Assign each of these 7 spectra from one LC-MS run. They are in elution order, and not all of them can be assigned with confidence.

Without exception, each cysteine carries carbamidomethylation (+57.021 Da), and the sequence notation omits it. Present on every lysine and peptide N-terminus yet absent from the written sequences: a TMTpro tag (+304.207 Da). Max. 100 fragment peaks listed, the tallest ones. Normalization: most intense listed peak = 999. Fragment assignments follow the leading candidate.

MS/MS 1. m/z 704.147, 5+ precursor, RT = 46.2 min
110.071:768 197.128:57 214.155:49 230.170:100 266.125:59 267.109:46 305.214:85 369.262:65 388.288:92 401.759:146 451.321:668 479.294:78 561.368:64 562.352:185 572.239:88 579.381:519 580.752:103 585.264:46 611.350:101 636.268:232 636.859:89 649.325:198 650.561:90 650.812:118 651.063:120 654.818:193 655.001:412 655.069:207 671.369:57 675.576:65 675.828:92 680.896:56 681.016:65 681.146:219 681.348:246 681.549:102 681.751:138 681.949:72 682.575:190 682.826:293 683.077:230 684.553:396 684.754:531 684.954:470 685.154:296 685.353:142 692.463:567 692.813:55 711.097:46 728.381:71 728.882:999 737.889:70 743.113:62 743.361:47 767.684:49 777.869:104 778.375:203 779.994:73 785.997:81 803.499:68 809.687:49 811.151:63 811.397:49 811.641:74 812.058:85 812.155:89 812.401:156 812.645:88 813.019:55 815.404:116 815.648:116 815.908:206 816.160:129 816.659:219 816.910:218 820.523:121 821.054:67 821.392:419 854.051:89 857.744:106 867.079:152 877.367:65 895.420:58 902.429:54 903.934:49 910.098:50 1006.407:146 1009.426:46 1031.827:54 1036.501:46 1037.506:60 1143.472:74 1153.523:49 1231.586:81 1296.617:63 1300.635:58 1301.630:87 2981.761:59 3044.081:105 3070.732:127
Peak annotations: 728.882 [b7-H3PO4++], 110.071 [H immonium], 451.321 [y1], 692.463 [y3], 684.754 [p-H3PO4^5 isotope], 579.381 [y2], 684.954 [p-H3PO4^5 2nd isotope], 655.001 [y13+++], 684.553 [p-H3PO4^5], 685.154 [p-H3PO4^5 3rd isotope], 562.352 [y2-NH3], 820.523 [y4], 777.869 [b7++], 636.859 [b5++], 854.051 [b15+++], 305.214 [tag ion], 1231.586 [b15-H3PO4++], 479.294 [y5++], 803.499 [y4-NH3], 369.262 [b1++], 561.368 [y2-H2O], 671.369 [b6-H3PO4++], 585.264 [PERSD internal]
ID: KYQEDS[+79.9663]DPERSDYEEHQLQK
P(correct): 90%
Taxon: Mus musculus

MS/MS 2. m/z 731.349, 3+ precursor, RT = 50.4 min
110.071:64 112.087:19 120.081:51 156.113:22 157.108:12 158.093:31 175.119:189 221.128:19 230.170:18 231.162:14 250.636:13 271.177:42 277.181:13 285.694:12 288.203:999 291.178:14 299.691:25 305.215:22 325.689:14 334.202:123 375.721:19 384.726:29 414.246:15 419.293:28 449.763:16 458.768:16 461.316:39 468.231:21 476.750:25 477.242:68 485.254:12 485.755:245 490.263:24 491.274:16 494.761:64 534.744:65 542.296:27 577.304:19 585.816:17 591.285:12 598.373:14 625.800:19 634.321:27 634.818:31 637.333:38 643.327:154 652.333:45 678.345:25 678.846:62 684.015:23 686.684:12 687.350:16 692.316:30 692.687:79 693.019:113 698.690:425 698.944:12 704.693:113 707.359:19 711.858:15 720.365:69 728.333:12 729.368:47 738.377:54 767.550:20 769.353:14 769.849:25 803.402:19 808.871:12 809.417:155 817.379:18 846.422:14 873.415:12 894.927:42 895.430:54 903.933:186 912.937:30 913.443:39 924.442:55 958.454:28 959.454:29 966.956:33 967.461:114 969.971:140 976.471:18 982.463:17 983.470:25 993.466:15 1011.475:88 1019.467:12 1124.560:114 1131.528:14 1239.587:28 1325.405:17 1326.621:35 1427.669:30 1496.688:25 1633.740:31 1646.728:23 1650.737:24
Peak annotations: 288.203 [y2], 698.690 [p-H3PO4+++], 485.755 [b6-H3PO4++], 175.119 [y1], 903.933 [b14-H3PO4++], 809.417 [y7], 643.327 [b9-H3PO4++], 334.202 [b3-H3PO4++], 1124.560 [y10], 1011.475 [y9], 720.365 [y6-H2O], 534.744 [b6++], 110.071 [H immonium], 678.846 [b10-H3PO4++], 924.442 [y8], 738.377 [y6], 120.081 [F immonium], 729.368 [b11-H3PO4++], 271.177 [y2-NH3], 461.316 [b1], 637.333 [y5], 1326.621 [y12], 1633.740 [y15-H3PO4], 158.093 [y1-NH3], 692.316 [b9++], 1427.669 [y13], 384.726 [b4-H3PO4++], 1239.587 [y11], 542.296 [b7-H3PO4++], 299.691 [b2++], 1496.688 [y14-H3PO4], 769.849 [b11-NH3++], 490.263 [y4], 305.215 [tag ion], 112.087 [R-NH3 immonium], 625.800 [b8-H2O++], 817.379 [y15-H3PO4++], 585.816 [b8-H3PO4++], 993.466 [y9-H2O], 846.422 [b13-H3PO4++], 231.162 [b1++], 291.178 [b2-NH3++], 769.353 [b11-H2O++], 598.373 [b2], 591.285 [b7++], 157.108 [y1-H2O]
ID: RHS[+79.9663]TSDLSDATFSDIR
P(correct): 99%
Taxon: Mus musculus

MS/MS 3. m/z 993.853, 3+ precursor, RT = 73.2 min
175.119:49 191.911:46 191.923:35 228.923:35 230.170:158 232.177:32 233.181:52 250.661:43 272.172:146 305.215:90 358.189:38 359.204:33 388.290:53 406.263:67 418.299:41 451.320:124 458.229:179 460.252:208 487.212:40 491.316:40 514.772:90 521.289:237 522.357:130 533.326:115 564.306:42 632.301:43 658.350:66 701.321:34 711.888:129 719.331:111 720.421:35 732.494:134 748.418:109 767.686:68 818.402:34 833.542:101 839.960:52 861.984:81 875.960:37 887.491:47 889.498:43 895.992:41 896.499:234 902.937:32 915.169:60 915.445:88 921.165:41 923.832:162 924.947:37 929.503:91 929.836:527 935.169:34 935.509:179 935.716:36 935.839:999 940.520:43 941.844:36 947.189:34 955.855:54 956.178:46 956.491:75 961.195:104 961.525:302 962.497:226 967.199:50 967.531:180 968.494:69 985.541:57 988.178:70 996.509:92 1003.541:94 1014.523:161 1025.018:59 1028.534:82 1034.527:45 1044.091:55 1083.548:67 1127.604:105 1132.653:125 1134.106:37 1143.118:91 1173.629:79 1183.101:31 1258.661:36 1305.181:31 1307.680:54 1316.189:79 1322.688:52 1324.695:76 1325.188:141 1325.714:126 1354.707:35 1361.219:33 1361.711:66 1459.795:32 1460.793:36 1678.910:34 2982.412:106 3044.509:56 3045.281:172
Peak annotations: 961.525 [p-H3PO4+++ isotope], 732.494 [y4], 522.357 [y2], 711.888 [b11-H3PO4++], 1132.653 [y8], 451.320 [y1], 533.326 [b2], 748.418 [b4], 961.195 [p-H3PO4+++], 833.542 [y5], 1003.541 [b7], 305.215 [tag ion], 915.445 [b14-H2O++], 988.178 [p-NH3+++], 1025.018 [b17-H3PO4++], 418.299 [b1], 1460.793 [y11 isotope], 720.421 [a4], 1459.795 [y11]
ID: LDNTPASPPRS[+79.9663]PTEPSDTPIAK
P(correct): 85%
Taxon: Mus musculus

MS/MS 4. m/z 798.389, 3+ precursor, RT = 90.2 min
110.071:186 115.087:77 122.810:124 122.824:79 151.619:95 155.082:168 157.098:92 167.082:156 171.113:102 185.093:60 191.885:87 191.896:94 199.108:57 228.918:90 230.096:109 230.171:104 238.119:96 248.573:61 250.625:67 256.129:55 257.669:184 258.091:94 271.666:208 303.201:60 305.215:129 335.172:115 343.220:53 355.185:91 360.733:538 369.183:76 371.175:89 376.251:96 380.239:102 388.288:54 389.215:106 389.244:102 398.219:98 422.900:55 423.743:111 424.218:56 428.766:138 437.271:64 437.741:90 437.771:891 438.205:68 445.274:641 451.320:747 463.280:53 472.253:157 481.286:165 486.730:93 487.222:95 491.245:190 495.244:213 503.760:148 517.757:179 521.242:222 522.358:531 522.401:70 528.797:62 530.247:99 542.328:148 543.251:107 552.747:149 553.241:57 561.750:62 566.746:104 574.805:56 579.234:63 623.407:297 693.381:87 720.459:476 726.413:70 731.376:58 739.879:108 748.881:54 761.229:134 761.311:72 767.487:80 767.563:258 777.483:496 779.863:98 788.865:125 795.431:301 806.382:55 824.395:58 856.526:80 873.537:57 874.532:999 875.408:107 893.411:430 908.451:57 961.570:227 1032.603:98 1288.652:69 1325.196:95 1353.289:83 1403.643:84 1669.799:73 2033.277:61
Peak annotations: 874.532 [y6], 437.771 [y6++], 451.320 [y1], 445.274 [b2-H3PO4], 360.733 [y4++], 522.358 [y2], 777.483 [y5], 720.459 [y4], 893.411 [b6-H3PO4], 623.407 [y3], 961.570 [y7], 155.082 [PG internal], 481.286 [y7++], 167.082 [PS-H2O internal], 542.328 [b3-H3PO4], 428.766 [y6-H2O++], 305.215 [tag ion], 230.096 [PC-CO internal], 543.251 [b2], 171.113 [PT-CO internal], 380.239 [y5-H2O++], 389.244 [y5++], 1032.603 [y8], 238.119 [ASP-H2O internal], 376.251 [b1], 258.091 [PC internal], 157.098 [PS-CO internal], 371.175 [PCL internal], 693.381 [y11-NH3++], 856.526 [y6-H2O], 726.413 [b5-H3PO4], 185.093 [PS internal], 303.201 [y3-H2O++], 824.395 [b5], 199.108 [PT internal], 424.218 [PGPTA internal], 806.382 [b5-H2O], 256.129 [ASP internal]
ID: AS[+79.9663]PPSS[+79.9663]PCLASPGPTAK
P(correct): 98%
Taxon: Mus musculus

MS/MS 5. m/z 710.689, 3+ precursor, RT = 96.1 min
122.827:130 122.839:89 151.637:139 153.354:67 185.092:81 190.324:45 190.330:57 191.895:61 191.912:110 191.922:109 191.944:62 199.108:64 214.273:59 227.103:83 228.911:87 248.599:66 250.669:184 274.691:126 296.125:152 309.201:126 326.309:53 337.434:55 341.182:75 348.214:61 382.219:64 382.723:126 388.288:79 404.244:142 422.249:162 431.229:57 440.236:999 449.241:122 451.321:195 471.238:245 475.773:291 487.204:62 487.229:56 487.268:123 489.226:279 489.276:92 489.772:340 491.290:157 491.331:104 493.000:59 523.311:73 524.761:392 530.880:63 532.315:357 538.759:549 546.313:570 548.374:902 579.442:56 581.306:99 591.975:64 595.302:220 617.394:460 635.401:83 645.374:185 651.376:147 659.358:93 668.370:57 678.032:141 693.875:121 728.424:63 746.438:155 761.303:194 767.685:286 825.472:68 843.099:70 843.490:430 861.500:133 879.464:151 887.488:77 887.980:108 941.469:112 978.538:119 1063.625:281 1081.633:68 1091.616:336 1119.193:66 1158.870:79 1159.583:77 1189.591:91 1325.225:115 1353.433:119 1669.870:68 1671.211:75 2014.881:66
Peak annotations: 440.236 [b5-H3PO4++], 548.374 [y2], 546.313 [b7-H3PO4++], 538.759 [b6++], 617.394 [y3-H3PO4], 843.490 [y5-H3PO4], 489.772 [b6-H3PO4++], 1091.616 [b7-H3PO4], 489.226 [b5++], 471.238 [y5++], 595.302 [b7++], 451.321 [y1], 422.249 [y5-H3PO4++], 746.438 [y4-H3PO4], 879.464 [b5-H3PO4], 678.032 [p-H3PO4+++], 309.201 [y3-H3PO4++], 382.723 [b4-H3PO4++], 274.691 [y2++], 978.538 [b6-H3PO4], 941.469 [y5], 659.358 [b9-H3PO4++], 1189.591 [b7], 227.103 [PE internal], 199.108 [PE-CO internal], 348.214 [b3++]
ID: RSFS[+79.9663]DVLPES[+79.9663]PK
P(correct): 95%
Taxon: Mus musculus

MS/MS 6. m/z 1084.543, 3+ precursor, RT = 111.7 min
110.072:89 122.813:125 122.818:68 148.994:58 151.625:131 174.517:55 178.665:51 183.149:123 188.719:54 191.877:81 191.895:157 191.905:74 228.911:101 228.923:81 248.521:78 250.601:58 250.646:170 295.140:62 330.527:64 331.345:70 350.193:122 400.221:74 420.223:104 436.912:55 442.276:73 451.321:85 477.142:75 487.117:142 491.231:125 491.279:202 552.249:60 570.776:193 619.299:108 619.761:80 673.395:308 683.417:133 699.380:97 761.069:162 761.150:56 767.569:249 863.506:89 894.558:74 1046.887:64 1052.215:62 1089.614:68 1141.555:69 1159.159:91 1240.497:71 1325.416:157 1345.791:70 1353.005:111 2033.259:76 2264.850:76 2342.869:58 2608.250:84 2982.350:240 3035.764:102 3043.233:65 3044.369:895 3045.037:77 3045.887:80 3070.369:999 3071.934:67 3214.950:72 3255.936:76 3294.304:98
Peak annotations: 673.395 [y10++], 683.417 [b3], 863.506 [b5-H3PO4], 110.072 [H immonium], 451.321 [y1], 894.558 [y6], 442.276 [b1], 1345.791 [y10]
ID: HLQPT[+79.9663]PEPQS[+79.9663]PTEPPAWGSSIVK
P(correct): 75%
Other candidates: HLQPTPEPQS[+79.9663]PT[+79.9663]EPPAWGSSIVK (confidence 5%)
Localization is not certain.
Taxon: Mus musculus

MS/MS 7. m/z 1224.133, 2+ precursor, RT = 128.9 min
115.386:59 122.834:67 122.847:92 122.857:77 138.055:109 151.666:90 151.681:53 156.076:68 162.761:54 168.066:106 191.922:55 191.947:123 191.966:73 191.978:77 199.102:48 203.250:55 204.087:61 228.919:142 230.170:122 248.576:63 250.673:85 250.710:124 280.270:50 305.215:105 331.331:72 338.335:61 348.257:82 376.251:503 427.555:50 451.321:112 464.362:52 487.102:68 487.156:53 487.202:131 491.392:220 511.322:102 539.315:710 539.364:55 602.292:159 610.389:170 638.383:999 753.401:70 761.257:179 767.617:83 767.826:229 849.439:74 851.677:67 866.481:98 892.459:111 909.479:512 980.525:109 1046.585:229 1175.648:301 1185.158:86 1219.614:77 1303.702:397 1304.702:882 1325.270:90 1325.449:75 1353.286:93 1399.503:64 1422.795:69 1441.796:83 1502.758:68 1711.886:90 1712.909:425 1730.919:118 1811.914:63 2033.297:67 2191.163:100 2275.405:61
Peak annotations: 638.383 [b3], 539.315 [b2], 909.479 [y8], 376.251 [b1], 1303.702 [y12], 1046.585 [b7-H3PO4], 610.389 [a3], 602.292 [y5], 892.459 [y8-NH3], 305.215 [tag ion], 511.322 [a2], 348.257 [a1]
ID: AYVPLES[+79.9663]PPTVPPLPNESR
P(correct): 90%
Taxon: Mus musculus

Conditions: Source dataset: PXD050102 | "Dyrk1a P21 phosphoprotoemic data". Sample: Mus musculus. The sample: material: whole brain; time: postnatal day 21; extract: phosphopeptide immunoaffinity enrichment. Proteins were cut into peptides with trypsin. Fragmentation by HCD; spectra measured on Orbitrap Fusion.